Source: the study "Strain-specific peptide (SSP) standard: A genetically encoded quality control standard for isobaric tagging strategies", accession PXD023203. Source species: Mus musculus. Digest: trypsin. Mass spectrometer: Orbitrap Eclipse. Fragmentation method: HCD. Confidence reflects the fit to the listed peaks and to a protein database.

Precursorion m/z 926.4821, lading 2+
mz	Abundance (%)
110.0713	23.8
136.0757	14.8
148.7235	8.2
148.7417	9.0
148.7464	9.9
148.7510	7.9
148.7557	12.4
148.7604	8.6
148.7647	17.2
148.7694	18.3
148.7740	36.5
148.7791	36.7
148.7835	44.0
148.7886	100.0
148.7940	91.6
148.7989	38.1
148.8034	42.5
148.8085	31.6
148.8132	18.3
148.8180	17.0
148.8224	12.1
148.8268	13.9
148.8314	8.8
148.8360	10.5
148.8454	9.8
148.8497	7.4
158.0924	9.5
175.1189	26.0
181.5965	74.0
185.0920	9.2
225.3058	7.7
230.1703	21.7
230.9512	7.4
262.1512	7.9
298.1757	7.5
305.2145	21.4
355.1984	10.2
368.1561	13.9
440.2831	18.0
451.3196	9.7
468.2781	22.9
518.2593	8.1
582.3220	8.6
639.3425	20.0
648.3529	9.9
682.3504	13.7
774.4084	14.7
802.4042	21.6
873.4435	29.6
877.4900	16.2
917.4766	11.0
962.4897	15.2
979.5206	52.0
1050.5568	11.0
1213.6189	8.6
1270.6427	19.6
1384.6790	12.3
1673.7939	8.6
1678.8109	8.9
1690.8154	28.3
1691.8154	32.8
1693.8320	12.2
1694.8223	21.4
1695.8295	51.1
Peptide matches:
1. [TMTpro]-YNGYAPSIGYLSSR, probability 99%
Calculated monoisotopic mass: 1850.9488 Da
Matched intensity: 28%
Bonds covered: 8 of 13
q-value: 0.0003
Protein match: Tyrosine aminotransferase (Tat, Q8QZR1)
Location: 106-119
Organism: Mus musculus
Residues whose order the peaks leave open: P6-I8, G9-S12
Annotated peaks: y1 = 175.1189 | y2 = 262.1512 | y6 = 682.3504 | y9 = 979.5206 | y10 = 1050.5568 | y11 = 1213.6189 | y12 = 1270.6427 | y13 = 1384.6790 | b1 = 468.2781 | b2 = 582.3220 | b3 = 639.3425 | b4 = 802.4042 | b5 = 873.4435 | y1-NH3 = 158.0924 | y9-NH3 = 962.4897 | a1 = 440.2831 | a4 = 774.4084 | precursor-H2O²⁺ = 917.4766 | int. PSI = 298.1757 | int. PSIG = 355.1984 | int. PSIGY = 518.2593 | imm. Y = 136.0757 | intact tag = 305.2145